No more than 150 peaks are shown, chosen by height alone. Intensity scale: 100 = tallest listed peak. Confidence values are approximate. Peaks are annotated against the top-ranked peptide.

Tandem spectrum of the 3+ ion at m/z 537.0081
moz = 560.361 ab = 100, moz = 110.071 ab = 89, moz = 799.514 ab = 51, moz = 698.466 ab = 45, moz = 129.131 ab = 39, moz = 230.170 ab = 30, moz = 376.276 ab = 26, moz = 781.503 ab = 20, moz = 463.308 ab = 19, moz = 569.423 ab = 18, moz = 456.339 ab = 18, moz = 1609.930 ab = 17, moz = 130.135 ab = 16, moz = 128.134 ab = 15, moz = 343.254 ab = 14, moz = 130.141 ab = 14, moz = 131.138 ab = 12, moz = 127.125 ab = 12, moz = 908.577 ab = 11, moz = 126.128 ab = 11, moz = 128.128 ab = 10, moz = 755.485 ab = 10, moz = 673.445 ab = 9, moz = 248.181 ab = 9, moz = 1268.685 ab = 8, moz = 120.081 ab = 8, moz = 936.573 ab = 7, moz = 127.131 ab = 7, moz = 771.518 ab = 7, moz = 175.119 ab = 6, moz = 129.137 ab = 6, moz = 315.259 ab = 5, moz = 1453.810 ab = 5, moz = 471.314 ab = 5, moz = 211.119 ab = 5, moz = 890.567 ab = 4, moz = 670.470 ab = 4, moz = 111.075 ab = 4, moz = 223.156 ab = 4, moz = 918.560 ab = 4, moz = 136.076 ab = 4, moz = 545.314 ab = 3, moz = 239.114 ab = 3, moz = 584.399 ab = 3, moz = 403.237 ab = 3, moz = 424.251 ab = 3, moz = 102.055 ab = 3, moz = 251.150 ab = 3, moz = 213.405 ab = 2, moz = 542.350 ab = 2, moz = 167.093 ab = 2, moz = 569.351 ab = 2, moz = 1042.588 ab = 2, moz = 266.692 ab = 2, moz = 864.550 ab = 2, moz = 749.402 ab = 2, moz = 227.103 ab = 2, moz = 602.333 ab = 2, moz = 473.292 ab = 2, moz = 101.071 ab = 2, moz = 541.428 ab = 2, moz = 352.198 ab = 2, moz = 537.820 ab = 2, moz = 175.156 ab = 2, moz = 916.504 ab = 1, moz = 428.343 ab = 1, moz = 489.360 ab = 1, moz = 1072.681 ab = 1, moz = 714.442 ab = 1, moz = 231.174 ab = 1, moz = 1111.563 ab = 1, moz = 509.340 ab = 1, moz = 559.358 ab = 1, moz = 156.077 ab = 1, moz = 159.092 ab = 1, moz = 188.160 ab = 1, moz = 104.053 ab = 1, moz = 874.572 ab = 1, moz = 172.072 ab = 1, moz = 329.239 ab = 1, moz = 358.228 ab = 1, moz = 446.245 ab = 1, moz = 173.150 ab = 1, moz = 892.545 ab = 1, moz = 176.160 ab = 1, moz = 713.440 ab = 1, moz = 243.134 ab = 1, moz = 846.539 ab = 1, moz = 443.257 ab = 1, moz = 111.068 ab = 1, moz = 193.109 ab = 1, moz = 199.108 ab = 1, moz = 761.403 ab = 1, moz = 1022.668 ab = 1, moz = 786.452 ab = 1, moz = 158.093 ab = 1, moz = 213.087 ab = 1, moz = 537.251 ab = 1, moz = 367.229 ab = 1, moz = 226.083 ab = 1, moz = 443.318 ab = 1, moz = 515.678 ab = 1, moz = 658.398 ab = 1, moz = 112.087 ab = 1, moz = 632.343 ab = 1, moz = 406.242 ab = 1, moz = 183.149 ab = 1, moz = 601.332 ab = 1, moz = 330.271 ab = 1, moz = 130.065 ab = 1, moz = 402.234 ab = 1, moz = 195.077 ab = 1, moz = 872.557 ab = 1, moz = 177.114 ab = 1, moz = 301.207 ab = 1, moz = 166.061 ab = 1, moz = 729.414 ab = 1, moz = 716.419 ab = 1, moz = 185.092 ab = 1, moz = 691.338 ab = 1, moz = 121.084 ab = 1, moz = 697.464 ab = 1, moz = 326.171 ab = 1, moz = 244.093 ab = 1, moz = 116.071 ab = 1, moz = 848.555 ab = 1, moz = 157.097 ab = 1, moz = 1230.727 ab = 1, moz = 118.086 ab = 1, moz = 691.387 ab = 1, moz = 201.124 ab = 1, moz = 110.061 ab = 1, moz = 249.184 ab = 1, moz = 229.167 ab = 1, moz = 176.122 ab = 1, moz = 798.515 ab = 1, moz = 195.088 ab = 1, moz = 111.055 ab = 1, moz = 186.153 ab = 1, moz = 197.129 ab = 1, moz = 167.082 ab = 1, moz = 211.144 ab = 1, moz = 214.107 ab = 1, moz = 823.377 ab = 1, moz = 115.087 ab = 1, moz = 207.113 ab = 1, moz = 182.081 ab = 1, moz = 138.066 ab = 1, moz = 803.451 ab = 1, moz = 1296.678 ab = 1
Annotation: 102.055 immonium E, 110.071 immonium H, 111.075 immonium H isotope, 126.128 reporter ion, 127.125 reporter ion, 127.131 reporter ion, 128.128 reporter ion, 128.134 reporter ion, 129.131 reporter ion, 129.137 reporter ion, 130.135 reporter ion, 130.141 reporter ion, 131.138 reporter ion, 157.097 internal-PS-CO, 167.082 internal-PS-H2O, 183.149 internal-LP-CO, 185.092 internal-PS, 211.119 internal-TH-CO, 211.144 internal-LP, 223.156 y2-H2O^2, 230.170 intact tag, 231.174 intact tag isotope, 239.114 internal-TH, 243.134 internal-LE, 251.150 internal-HL, 315.259 a1, 343.254 b1, 352.198 internal-THL, 376.276 y1, 428.343 a2, 456.339 b2, 463.308 y2, 541.428 a3, 542.350 y3-H2O, 560.361 y3, 569.423 b3, 670.470 a4, 673.445 y4, 698.466 b4, 771.518 a5, 781.503 b5-H2O, 799.514 b5, 908.577 a6, 918.560 b6-H2O, 936.573 b6
Match: [+229.1629]-LLLETHLPSK[+229.1629] [0.99]
Modified residues: a TMT 6/10/11-plex tag on the N-terminus and a TMT 6/10/11-plex tag on K10 | Bond coverage: 9 of 9 | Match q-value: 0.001 | From protein: Nucleolar protein 56 (NOP56, O00567) | Protein positions: 78-87 | Precursor neutral mass: 1608.002 Da | Residues whose order the peaks leave open: none

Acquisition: The specimen is from Homo sapiens. Conditions of this sample: material: esophageal biopsy; multiplexed: Barrett's esophagus, paired adjacent normal and non-Barrett's control biopsies. Proteolysis was carried out with trypsin. The mass spectrometer was Q Exactive HF-X. Charge deconvolution was applied to those fragments whose charge was readable.